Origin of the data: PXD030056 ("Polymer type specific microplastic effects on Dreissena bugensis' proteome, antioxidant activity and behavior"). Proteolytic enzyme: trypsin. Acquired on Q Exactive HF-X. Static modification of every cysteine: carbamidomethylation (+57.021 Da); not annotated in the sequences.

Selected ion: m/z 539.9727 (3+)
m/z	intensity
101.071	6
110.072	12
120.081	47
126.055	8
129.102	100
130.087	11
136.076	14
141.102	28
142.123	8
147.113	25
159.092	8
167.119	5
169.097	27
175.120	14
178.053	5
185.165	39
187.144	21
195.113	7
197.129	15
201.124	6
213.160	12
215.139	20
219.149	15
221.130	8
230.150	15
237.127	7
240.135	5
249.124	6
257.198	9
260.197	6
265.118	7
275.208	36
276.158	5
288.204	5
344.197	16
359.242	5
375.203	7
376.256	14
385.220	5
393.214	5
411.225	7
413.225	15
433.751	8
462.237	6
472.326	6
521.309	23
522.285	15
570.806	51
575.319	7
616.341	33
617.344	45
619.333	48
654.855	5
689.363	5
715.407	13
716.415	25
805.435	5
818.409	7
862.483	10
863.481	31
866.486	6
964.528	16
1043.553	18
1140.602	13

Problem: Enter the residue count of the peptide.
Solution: 14 amino acid residues.

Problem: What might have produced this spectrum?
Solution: LVPAPPPKENIWEK
Reliability: 99%
Not ruled out: nothing close

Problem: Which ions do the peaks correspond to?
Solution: {"129.102": "y1-H2O", "570.806": "y9++", "619.333": "y10++", "185.165": "a2", "147.113": "y1", "1043.553": "y8", "522.285": "y8++", "1140.602": "y9", "213.160": "b2", "130.087": "y1-NH3", "159.092": "Imm-W", "818.409": "y6", "575.319": "y4", "462.237": "y3", "654.855": "y11++", "276.158": "y2", "689.363": "y5"}

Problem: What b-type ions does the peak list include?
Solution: b2.

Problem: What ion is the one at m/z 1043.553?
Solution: m/z 1043.553 = y8; the last 8 residues (PKENIWEK), charge 1+.